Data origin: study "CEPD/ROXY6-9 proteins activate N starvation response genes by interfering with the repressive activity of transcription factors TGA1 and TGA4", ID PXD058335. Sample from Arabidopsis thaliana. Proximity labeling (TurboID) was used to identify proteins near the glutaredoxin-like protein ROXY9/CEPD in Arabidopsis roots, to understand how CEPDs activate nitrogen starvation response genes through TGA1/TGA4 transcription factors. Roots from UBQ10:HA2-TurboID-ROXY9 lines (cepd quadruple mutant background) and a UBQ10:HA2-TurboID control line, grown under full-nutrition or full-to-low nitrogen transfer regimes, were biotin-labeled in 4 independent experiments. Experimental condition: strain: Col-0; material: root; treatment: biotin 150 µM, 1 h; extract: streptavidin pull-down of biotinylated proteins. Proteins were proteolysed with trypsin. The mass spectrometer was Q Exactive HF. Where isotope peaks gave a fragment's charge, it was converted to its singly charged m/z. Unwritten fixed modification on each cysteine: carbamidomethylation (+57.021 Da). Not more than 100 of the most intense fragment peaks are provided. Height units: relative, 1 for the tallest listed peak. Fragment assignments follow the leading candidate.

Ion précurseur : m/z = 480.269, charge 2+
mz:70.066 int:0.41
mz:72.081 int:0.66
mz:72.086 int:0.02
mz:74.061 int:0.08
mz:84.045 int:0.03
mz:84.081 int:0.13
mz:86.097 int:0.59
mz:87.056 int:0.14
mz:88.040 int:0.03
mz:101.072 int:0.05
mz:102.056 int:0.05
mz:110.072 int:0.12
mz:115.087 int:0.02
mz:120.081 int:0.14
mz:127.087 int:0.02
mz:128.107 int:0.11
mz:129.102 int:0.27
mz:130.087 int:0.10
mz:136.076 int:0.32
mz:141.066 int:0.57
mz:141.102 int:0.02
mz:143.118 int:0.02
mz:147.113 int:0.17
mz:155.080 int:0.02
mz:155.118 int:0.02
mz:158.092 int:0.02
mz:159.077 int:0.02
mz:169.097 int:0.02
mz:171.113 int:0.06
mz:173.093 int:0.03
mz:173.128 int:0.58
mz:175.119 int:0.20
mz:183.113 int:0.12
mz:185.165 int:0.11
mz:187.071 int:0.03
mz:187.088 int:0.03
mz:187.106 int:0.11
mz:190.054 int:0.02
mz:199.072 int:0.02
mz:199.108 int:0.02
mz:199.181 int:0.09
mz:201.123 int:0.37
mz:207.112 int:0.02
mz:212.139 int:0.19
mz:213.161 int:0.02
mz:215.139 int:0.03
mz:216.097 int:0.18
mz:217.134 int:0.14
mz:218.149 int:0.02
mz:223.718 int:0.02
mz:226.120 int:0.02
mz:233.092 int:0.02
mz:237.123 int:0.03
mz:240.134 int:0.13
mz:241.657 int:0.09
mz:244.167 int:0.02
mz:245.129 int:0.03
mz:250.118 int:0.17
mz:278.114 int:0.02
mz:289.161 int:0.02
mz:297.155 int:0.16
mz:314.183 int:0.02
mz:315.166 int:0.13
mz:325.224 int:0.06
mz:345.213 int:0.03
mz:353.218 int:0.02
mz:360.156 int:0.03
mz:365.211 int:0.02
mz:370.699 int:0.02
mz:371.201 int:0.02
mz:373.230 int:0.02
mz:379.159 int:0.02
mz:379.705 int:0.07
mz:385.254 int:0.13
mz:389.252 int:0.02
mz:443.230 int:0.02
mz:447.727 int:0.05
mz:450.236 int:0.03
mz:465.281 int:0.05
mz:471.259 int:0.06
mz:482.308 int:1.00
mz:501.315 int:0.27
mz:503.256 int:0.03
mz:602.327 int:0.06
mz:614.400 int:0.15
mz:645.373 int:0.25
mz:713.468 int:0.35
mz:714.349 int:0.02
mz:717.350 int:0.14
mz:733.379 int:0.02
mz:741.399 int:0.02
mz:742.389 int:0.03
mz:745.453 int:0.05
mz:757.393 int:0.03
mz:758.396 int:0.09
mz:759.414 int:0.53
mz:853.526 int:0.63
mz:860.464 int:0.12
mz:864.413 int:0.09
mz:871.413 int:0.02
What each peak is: 70.07 (immonium P), 72.08 (immonium V), 74.06 (immonium T), 86.10 (immonium L/I), 87.06 (immonium N), 136.08 (immonium Y), 158.09 (y(1)-NH3), 173.13 (a(2)), 175.12 (y(1)), 183.11 (b(2)-H2O), 201.12 (b(2)), 216.10 (int TN), 241.66 (y(4)++), 250.12 (int NY-CO), 278.11 (int NY), 297.16 (b(3)-H2O), 315.17 (b(3)), 379.16 (int TNY), 385.25 (y(3)), 465.28 (y(4)-NH3), 471.26 (precursor-H2O++), 482.31 (y(4)), 645.37 (y(5)), 742.39 (y(6)-NH3), 759.41 (y(6)), 860.46 (y(7))
Interpretation: VTNYPPIR [0.99]
Calculated monoisotopic mass: 958.5236 Da
Bonds covered: 6 of 7
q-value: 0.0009
Residues whose order the peaks leave open: P6-I7